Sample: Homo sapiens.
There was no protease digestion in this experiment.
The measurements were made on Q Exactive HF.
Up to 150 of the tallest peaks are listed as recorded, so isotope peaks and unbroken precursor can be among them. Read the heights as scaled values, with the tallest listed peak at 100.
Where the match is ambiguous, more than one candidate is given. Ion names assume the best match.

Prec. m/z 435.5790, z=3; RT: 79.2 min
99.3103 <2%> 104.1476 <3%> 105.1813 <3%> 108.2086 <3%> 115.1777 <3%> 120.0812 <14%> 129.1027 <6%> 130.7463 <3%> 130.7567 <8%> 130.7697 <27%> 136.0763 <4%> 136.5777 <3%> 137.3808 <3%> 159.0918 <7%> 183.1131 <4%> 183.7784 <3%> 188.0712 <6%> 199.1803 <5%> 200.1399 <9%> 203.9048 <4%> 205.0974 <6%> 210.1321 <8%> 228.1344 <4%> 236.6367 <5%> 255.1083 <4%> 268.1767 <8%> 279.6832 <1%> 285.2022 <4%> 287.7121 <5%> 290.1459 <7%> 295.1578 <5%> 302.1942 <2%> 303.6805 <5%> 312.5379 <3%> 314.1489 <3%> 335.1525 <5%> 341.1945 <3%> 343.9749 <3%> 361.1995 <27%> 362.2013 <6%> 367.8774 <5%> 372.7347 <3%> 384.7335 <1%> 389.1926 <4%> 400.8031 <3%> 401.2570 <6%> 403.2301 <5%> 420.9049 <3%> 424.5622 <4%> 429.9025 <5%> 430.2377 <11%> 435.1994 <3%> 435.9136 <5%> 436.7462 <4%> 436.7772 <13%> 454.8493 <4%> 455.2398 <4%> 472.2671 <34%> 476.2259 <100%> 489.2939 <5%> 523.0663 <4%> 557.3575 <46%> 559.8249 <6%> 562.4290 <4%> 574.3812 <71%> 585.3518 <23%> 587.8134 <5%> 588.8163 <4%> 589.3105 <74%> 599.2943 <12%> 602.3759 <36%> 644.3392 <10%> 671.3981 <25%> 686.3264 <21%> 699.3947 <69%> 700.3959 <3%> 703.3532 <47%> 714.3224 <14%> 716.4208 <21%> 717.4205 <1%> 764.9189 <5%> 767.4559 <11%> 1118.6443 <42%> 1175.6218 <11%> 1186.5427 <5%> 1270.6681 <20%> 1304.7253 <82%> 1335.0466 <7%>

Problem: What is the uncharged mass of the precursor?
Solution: With 1.00728 as the proton mass, (m/z − 1.00728) × 3 = 1303.715 Da.

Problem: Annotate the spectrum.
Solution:
205.0974  y1
361.1995  y2
476.2259  y3
589.3105  y4
295.1578  y4^2
703.3532  y5
285.2022  b2
489.2939  b4
602.3759  b5
716.4208  b6
686.3264  y5-17
268.1767  b2-17
472.2671  b4-17
236.6367  b4-17^2
585.3518  b5-17
699.3947  b6-17
574.3812  a5
429.9025  precursor-17^3
1304.7253  precursor
200.1399  LN-28 internal
228.1344  LN internal
120.0812  imm(F)
159.0918  imm(W)
362.2013  y2 isotope
700.3959  b6-17 isotope
717.4205  b6 isotope

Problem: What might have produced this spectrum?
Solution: KRFGLNIDRW [firm, 99%]

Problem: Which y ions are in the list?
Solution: y1, y2, y3, y4 and y5.

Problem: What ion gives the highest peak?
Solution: The ion y3 accounts for m/z 476.2259: the last 3 residues (DRW), charge 1+.

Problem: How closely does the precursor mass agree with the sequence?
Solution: Theoretical m/z 435.5789; mass error +0.2 ppm.

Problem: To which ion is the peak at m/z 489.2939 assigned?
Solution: m/z 489.2939 is assigned as b4, that is, the first 4 residues (KRFG), charge 1+.